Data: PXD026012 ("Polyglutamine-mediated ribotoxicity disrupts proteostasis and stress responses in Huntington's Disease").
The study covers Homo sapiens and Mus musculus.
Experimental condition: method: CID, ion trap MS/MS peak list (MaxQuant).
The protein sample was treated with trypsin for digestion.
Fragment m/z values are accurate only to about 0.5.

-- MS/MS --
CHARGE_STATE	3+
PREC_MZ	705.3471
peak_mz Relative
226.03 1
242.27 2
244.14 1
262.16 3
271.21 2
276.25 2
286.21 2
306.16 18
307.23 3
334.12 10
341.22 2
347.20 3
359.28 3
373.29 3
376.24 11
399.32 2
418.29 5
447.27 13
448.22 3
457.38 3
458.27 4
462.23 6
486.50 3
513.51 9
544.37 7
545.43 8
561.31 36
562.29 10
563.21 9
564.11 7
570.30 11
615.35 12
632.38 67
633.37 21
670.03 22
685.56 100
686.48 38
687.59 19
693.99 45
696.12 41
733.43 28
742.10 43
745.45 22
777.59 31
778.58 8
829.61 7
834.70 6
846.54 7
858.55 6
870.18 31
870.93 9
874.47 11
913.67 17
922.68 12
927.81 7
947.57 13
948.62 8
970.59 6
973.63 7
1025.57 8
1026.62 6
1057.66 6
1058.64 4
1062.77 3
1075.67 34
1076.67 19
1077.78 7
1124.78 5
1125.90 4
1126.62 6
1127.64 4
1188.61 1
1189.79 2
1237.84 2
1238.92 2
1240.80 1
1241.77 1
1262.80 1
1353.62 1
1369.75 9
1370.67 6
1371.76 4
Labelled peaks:
- y2, 262.16
- b2, 271.21
- y3-NH3, 359.28
- y7 2+, 373.29
- y3, 376.24
- y4, 447.27
- y4 13C, 448.22
- b3, 457.38
- b8 2+, 513.51
- y5-NH3, 544.37
- y10 2+, 545.43
- y5, 561.31
- y5 13C, 562.29
- b4, 570.30
- y6-NH3, 615.35
- y6, 632.38
- y6 13C, 633.37
- b11 2+, 685.56
- b12 2+, 742.10
- y7, 745.45
- b13 2+, 777.59
- y15 2+, 829.61
- b15 2+, 870.18
- y8, 874.47
- y16-H2O 2+, 913.67
- y16 2+, 922.68
- b8, 1025.57
- b8 13C, 1026.62
- b9, 1126.62
- b9 13C, 1127.64
- b11, 1369.75
- b11 13C, 1370.67
Top hit: (carb)-KVWLDPNETNEIANANSR
Confidence: 0.60
Could also be: K(carb)VWLDPNETNEIANANSR (confidence 0.20)
The fragments leave the site open.
Taxon: Homo sapiens | Neutral mass: 2113.019 Da